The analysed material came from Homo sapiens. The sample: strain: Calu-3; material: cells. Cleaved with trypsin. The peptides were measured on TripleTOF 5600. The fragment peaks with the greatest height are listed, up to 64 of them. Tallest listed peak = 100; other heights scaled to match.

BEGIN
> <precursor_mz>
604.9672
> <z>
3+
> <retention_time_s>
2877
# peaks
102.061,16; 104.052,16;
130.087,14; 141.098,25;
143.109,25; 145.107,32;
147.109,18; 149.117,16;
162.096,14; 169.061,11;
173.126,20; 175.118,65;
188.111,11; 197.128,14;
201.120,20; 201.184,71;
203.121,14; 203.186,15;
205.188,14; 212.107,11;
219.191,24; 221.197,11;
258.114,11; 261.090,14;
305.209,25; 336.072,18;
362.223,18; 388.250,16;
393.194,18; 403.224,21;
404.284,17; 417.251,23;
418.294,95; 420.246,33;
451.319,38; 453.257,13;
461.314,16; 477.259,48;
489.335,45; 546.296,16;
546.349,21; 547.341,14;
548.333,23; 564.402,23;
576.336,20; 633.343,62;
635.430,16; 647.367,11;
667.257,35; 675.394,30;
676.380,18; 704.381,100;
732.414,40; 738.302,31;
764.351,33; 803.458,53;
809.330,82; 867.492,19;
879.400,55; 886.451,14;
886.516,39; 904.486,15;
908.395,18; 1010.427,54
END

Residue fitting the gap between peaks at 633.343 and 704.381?
The match is alanine (A): gap 71.038, residue mass 71.037.

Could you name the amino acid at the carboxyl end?
Arginine (R).

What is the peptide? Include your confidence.
[iTRAQ8plex]-DGVGAVMDSMELER
Reliability: almost certain

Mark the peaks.
| m/z | ion |
|---|---|
| 104.052 | imm(M) |
| 175.118 | y1 |
| 417.251 | y3 |
| 420.246 | b1 |
| 477.259 | b2 |
| 546.296 | y4 |
| 548.333 | a3 |
| 576.336 | b3 |
| 633.343 | b4 |
| 704.381 | b5 |
| 764.351 | y6 |
| 803.458 | b6 |
| 879.400 | y7 |
| 1010.427 | y8 |

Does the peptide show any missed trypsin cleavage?
No missed sites.